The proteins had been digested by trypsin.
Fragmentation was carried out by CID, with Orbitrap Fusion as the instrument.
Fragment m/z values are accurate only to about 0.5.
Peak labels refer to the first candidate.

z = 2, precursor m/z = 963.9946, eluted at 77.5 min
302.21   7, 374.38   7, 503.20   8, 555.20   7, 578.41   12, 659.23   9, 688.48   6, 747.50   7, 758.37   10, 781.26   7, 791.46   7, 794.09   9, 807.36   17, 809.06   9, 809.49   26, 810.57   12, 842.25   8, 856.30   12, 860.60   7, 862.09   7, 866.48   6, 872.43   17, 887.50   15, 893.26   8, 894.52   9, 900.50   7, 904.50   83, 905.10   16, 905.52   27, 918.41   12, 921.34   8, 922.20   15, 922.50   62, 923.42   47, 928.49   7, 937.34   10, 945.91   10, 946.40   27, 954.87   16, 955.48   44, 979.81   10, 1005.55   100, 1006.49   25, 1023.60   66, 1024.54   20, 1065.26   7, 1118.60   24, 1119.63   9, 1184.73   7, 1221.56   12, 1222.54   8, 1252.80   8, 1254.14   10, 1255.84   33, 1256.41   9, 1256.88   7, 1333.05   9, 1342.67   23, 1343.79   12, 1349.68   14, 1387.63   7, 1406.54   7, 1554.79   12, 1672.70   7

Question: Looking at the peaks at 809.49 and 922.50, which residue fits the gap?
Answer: Peak-to-peak difference 113.01; matches leucine or isoleucine (L/I), residue mass 113.08.

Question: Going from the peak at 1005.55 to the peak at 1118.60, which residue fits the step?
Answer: gap=113.05; residue=leucine or isoleucine (L/I); residue mass=113.08

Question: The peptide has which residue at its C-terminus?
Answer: K, that is, lysine.

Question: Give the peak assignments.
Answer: y3 +NIK = 374.38 | y5 +GF = 578.41 | y7 +TQ = 807.36 | y8 +P = 904.50 | y9 +T = 1005.55 | y10 +I = 1118.60 | y11 +H = 1255.84 | y12 +S = 1342.67 | y16^2 = 872.43 | b8 = 809.49 | b9 +I = 922.50 | b10 +T = 1023.60 | b12 +PT = 1221.56 | b13 +Q = 1349.68 | b14 +G = 1406.54 | y6-H2O = 688.48 | y8-NH3 = 887.50 | b8-H2O = 791.46 | a8 = 781.26 | a9 = 894.52 | parent-H2O^2 = 955.48 | b8 13C = 810.57 | b9 13C = 923.42 | y9 13C = 1006.49 | b10 13C = 1024.54 | y10 13C = 1119.63 | b12 13C = 1222.54 | y12 13C = 1343.79

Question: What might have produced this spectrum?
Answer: LAGEDVSHITPTQGFNIK
P(correct): 99%
Competing matches: -

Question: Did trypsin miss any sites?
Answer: No, none.

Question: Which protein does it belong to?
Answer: ADP-ribosylation factor-like protein 3 (AB1Y20_022692, A0AB34JJJ3), residues 36 to 53.

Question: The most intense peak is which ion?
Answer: Peak m/z 1005.55 -> y9: the last 9 residues (TPTQGFNIK), charge 1+.